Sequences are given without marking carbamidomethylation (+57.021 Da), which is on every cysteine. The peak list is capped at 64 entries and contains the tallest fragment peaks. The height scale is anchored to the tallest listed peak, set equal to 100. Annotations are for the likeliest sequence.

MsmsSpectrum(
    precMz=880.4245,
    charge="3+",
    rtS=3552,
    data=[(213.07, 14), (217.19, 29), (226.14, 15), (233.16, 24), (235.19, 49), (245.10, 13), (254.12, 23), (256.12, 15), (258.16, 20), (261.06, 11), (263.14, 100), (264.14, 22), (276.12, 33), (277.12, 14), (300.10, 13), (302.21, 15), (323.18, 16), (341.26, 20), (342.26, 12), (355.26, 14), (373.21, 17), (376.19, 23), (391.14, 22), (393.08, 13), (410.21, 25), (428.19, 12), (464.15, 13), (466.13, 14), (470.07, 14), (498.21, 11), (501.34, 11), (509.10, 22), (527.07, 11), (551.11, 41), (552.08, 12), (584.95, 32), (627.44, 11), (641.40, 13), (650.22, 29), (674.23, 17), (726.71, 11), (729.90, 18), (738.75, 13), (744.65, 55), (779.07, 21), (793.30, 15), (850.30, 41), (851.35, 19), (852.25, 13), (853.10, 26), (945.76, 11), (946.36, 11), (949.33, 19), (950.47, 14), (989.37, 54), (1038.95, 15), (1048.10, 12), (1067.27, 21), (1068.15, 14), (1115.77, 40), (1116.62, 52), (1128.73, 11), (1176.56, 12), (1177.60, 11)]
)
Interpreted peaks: [(235.19, "a2"), (263.14, "b2"), (276.12, "y2"), (391.14, "y3"), (410.21, "b3"), (551.11, "y4"), (552.08, "y4 isotope"), (650.22, "y5"), (793.30, "y22^3+"), (850.30, "y7"), (851.35, "y7 isotope"), (949.33, "y8"), (950.47, "y8 isotope"), (989.37, "y18^2+"), (1038.95, "y19^2+"), (1067.27, "y20^2+"), (1115.77, "y21^2+"), (1176.56, "y10"), (1177.60, "y10 isotope")]
Possible identities:
  FDFPGVSSVFVSGHNLVAEVCDEK (99%)
Elemental formula: C118H175N29O38S; Calculated monoisotopic mass: 2638.2374 Da; Precursor error: +5.4 ppm; Backbone bonds with an ion: 12 of 23; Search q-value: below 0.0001; Species: Bacillus subtilis; Measured neutral mass: 2638.252 Da

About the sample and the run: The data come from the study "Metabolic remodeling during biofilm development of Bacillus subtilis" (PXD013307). The sample was obtained from Bacillus subtilis subsp. subtilis NCIB 3610 = ATCC 6051 = DSM 10. Conditions of this sample: strain: NCIB 3610; material: pellicle biofilm cells; time: 32 h. Cleavage enzyme: trypsin. Fragmentation was done with HCD. The fragment scans are low resolution (about ±0.5 m/z).